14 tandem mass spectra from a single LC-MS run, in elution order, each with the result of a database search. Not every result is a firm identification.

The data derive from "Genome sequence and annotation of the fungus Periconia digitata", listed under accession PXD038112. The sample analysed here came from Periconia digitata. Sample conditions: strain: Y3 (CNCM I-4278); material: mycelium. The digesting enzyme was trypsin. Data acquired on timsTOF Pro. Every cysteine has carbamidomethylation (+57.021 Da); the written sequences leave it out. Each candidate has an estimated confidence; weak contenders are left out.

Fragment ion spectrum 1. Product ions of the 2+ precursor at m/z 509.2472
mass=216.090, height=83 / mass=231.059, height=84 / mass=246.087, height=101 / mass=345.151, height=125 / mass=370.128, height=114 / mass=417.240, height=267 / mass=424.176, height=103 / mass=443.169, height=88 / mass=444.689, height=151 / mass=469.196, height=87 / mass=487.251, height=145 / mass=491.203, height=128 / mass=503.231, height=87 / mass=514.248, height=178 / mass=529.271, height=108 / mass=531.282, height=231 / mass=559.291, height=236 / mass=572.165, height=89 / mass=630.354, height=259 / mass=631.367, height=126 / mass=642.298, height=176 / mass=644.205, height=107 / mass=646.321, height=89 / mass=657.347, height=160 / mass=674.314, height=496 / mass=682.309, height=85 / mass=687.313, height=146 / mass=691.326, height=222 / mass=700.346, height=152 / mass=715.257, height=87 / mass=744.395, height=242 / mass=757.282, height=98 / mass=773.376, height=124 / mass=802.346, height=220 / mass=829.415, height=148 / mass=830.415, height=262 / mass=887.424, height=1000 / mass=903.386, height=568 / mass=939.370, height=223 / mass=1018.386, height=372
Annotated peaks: 417.240 -> y3 +LER; 531.282 -> y4 +N; 630.354 -> y5 +V; 744.395 -> y6 +N; 469.196 -> b5-H2O
Rank 1: EGSNVNLER (fairly high)
Explained intensity: 14% | Backbone bonds with an ion: 4 of 8 | Taxon: Periconia digitata | Measured neutral mass: 1016.480 Da | Residues the ladder does not order: E1-S3, L7-R9

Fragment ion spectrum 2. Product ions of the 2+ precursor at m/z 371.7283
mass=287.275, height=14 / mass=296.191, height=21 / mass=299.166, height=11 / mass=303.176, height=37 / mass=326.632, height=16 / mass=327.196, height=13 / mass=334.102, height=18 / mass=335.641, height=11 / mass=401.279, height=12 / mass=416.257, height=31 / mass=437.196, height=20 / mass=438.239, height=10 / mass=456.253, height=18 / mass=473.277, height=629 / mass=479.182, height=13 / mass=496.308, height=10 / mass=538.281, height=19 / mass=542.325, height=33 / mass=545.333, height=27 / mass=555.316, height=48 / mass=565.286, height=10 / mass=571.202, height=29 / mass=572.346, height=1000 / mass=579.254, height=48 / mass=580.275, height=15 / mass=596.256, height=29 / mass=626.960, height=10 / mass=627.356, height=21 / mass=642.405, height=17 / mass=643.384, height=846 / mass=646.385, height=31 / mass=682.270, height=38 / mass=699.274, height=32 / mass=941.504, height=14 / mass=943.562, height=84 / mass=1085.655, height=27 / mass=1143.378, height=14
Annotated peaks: 303.176 -> y2 +QR; 416.257 -> y3 +I; 473.277 -> y4 +G; 572.346 -> y5 +V; 643.384 -> y6 +A; 327.196 -> b4; 456.253 -> y4-NH3; 555.316 -> y5-NH3; 299.166 -> int(GIQ)
Rank 1: VAVGIQR (fairly high)
Explained intensity: 80% | Backbone bonds with an ion: 5 of 6 | Taxon: Periconia digitata | Measured neutral mass: 741.442 Da | Residues the ladder does not order: Q6-R7

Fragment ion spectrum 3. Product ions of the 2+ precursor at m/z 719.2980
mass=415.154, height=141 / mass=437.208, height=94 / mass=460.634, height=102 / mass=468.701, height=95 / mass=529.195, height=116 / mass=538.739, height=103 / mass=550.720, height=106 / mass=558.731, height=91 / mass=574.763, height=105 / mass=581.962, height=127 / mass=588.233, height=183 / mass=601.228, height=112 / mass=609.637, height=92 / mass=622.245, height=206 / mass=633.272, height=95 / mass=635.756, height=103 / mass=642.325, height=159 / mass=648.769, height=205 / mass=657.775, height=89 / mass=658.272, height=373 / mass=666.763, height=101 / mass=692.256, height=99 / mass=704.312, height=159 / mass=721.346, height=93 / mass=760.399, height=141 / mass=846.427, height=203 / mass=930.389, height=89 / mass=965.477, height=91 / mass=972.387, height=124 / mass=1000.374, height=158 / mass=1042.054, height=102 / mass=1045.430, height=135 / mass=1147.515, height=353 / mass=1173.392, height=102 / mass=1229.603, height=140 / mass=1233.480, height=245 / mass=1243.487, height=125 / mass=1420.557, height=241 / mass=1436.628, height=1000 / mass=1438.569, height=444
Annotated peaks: nothing assigned
Rank 1: no reliable match
Measured neutral mass: 1436.581 Da

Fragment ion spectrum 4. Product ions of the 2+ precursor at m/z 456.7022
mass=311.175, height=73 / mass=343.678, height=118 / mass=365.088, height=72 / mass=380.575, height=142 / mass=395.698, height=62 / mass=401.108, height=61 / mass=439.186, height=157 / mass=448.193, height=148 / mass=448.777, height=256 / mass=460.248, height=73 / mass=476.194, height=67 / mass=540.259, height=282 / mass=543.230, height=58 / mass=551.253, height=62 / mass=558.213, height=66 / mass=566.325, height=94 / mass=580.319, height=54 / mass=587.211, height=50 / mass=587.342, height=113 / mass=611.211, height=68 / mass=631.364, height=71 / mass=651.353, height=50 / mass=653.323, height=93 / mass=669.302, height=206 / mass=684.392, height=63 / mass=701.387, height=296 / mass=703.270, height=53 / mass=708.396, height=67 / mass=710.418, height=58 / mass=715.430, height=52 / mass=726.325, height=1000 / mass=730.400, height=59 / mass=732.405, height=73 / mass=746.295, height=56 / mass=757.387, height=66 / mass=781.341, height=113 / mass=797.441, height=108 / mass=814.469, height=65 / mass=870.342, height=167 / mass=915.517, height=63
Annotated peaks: 540.259 -> y4; 669.302 -> y5 +E; 726.325 -> y6 +G; 448.193 -> parent-NH3++
Rank 1: WGETEYK (low)
Measured neutral mass: 911.390 Da

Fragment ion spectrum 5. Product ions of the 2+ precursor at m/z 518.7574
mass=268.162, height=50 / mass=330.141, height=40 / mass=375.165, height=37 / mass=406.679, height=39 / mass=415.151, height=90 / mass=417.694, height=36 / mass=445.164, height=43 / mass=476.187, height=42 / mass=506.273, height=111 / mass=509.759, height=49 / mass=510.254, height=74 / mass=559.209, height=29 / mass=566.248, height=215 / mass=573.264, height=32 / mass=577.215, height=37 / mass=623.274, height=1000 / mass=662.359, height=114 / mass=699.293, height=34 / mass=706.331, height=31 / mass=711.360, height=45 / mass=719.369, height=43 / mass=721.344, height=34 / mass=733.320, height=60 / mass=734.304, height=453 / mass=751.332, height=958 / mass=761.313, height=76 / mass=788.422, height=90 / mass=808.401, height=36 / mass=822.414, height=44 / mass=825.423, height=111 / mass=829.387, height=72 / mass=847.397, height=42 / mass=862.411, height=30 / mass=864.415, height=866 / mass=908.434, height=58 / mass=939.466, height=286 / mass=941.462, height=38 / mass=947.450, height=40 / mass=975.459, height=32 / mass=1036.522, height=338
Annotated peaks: 566.248 -> y4; 623.274 -> y5 +G; 751.332 -> y6 +Q; 864.415 -> y7 +L; 733.320 -> y6-H2O; 734.304 -> y6-NH3; 947.450 -> y8-H2O; 268.162 -> b3-H2O
Rank 1: ATLQGFEDR (fairly high)
Explained intensity: 62% | Backbone bonds with an ion: 4 of 8 | Taxon: Periconia digitata | Measured neutral mass: 1035.500 Da | Residues the ladder does not order: A1-T2, F6-R9

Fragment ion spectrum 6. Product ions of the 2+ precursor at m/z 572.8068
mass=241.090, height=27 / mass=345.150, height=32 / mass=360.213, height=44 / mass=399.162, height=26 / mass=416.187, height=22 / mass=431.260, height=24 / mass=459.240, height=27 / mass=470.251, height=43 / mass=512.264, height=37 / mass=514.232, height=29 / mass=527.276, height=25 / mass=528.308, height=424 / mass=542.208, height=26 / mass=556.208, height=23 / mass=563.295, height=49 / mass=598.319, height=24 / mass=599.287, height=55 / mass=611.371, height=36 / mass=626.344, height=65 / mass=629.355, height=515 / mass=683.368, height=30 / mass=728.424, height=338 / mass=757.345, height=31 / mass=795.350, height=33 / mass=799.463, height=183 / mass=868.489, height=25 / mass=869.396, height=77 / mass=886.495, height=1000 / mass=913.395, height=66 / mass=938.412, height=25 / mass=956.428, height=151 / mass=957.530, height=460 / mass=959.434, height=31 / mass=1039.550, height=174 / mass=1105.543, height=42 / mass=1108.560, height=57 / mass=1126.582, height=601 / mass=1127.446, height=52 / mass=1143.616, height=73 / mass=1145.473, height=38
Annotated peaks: nothing assigned
Rank 1: no reliable match
Measured neutral mass: 1143.599 Da

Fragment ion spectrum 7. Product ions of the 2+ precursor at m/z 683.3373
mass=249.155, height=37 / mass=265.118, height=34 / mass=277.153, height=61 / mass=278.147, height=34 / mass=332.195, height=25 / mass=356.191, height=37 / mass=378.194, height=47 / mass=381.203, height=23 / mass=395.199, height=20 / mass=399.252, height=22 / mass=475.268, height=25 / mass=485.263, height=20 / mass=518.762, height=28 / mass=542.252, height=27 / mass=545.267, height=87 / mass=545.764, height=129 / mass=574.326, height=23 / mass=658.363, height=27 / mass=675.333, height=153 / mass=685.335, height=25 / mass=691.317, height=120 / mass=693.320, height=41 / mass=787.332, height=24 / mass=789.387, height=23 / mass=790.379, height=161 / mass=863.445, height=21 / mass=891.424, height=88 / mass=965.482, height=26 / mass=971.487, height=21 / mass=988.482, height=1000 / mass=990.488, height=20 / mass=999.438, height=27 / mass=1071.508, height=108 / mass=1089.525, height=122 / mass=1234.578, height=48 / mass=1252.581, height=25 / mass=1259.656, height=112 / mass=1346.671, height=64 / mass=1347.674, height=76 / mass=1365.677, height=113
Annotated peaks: 988.482 -> y9; 1089.525 -> y10 +T; 545.267 -> y10++; 277.153 -> b2 +YL; 378.194 -> b3 +T; 691.317 -> b6 +SPE; 1071.508 -> y10-H2O; 249.155 -> a2; 1365.677 -> parent
Rank 1: YLTSPESEKSPK (very low)
Measured neutral mass: 1364.660 Da

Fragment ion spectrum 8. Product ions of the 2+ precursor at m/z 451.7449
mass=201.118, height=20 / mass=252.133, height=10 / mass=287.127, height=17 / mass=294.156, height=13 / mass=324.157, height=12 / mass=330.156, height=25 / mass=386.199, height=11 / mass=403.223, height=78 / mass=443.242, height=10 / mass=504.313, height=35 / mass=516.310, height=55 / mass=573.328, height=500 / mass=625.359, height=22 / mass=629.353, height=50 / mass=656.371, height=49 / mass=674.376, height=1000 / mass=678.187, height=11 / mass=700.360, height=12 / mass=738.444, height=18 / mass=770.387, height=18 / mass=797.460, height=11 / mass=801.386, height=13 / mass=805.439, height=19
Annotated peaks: 403.223 -> y3 +VER; 516.310 -> y4 +I; 573.328 -> y5 +G; 674.376 -> y6 +T; 386.199 -> y3-NH3; 656.371 -> y6-H2O; 443.242 -> parent-NH3++
Rank 1: DITGIVER (fairly high)
Explained intensity: 85% | Backbone bonds with an ion: 4 of 7 | Taxon: Periconia digitata | Measured neutral mass: 901.475 Da | Residues the ladder does not order: D1-I2, V6-R8

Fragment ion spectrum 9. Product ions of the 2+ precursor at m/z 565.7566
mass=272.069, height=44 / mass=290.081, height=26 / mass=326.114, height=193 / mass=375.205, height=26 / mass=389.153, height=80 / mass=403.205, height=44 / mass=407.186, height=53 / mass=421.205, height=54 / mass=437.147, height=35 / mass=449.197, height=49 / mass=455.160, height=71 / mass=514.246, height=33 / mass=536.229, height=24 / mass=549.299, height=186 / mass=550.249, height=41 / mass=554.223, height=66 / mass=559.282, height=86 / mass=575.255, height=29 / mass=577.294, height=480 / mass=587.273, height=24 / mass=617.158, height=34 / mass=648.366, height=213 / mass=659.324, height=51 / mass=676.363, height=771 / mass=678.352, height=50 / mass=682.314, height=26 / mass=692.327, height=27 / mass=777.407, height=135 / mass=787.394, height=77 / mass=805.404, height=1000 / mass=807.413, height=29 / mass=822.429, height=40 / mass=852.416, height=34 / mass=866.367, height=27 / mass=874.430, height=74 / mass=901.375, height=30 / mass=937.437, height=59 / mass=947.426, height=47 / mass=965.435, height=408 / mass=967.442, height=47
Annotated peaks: nothing assigned
Rank 1: not identified
Measured neutral mass: 1129.499 Da

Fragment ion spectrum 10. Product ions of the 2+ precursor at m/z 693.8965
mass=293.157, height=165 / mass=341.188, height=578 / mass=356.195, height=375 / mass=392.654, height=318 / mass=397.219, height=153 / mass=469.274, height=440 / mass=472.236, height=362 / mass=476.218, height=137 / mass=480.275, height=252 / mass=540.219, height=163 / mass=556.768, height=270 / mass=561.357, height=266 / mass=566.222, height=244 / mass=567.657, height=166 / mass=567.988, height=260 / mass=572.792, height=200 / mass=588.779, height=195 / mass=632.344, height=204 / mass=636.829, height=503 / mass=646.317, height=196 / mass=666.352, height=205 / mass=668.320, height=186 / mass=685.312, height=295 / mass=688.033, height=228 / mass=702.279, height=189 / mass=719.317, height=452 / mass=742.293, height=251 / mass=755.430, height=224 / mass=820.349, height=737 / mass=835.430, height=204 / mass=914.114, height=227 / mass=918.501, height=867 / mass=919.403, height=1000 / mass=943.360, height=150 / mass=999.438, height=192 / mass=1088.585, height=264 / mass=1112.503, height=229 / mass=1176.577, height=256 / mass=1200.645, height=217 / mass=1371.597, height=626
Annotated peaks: 755.430 -> y7; 918.501 -> y8 +Y; 356.195 -> b4; 469.274 -> b5 +I; 632.344 -> b6 +Y
Rank 1: GLNAIYLQGPNVK (very low)
Measured neutral mass: 1385.778 Da

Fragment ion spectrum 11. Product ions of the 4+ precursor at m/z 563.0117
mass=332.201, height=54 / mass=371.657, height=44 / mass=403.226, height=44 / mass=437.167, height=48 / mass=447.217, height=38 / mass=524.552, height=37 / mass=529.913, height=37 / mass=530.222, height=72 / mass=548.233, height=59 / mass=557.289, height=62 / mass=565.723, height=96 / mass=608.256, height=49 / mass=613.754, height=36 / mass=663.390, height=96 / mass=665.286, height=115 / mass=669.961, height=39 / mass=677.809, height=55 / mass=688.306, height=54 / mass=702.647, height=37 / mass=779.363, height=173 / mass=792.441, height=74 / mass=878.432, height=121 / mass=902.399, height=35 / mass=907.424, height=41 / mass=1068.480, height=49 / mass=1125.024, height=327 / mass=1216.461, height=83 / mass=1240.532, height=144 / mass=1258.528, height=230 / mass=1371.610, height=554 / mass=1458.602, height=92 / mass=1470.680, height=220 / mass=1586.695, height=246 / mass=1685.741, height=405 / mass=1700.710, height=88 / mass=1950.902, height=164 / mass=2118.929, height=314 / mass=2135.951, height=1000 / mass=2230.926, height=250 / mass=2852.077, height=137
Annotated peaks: nothing assigned
Rank 1: not identified
Measured neutral mass: 2248.018 Da

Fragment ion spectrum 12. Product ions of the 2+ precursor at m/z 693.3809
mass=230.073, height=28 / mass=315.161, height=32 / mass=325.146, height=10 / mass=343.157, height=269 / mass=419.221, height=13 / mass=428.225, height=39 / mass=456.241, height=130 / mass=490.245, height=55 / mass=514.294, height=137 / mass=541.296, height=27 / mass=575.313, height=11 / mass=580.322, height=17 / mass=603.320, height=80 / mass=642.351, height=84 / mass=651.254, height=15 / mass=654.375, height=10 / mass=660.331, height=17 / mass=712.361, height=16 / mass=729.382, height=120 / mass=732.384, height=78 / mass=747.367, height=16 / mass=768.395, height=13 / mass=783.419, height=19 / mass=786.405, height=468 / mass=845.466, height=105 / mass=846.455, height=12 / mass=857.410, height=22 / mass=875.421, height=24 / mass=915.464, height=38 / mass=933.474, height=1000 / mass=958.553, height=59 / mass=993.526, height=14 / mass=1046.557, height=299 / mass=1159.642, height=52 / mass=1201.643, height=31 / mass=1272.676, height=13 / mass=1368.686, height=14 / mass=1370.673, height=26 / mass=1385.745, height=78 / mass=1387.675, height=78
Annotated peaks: 419.221 -> y4; 732.384 -> y7 +EIA; 845.466 -> y8 +L; 958.553 -> y9 +I; 1201.643 -> y11 +DQ; 1272.676 -> y12 +A; 541.296 -> b5; 654.375 -> b6 +L; 783.419 -> b7 +E
Rank 1: IADQILEIAGQSK (fairly high)
Explained intensity: 10% | Backbone bonds with an ion: 7 of 12 | Taxon: Periconia digitata | Measured neutral mass: 1384.747 Da | Residues the ladder does not order: D3-Q4, I8-A9, G10-K13

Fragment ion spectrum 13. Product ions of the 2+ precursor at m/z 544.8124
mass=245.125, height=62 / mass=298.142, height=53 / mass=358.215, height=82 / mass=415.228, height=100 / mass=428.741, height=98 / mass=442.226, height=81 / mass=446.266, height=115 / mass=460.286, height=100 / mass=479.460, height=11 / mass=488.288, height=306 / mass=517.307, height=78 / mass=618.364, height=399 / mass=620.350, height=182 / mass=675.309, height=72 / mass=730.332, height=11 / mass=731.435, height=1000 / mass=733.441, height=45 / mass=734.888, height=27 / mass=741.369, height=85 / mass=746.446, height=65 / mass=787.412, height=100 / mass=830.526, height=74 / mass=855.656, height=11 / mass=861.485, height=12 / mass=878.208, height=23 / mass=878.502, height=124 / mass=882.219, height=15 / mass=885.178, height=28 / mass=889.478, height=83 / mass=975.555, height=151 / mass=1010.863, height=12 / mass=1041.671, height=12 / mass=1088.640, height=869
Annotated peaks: 446.266 -> y4; 517.307 -> y5 +A; 618.364 -> y6 +T; 731.435 -> y7 +L; 878.502 -> y8 +F; 975.555 -> y9 +P; 488.288 -> y9++; 358.215 -> b3 +IPF; 245.125 -> y2-NH3; 861.485 -> y8-NH3; 1088.640 -> parent
Rank 1: IPFLTAIASR (fairly high)
Explained intensity: 71% | Backbone bonds with an ion: 6 of 9 | Taxon: Periconia digitata | Measured neutral mass: 1087.610 Da | Residues the ladder does not order: I7-R10

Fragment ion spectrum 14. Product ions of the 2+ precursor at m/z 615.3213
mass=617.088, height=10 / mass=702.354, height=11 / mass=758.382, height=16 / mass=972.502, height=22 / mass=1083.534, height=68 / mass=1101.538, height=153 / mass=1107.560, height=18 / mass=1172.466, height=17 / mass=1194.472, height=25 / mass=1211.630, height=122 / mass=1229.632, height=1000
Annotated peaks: nothing assigned
Rank 1: unknown
Measured neutral mass: 1228.628 Da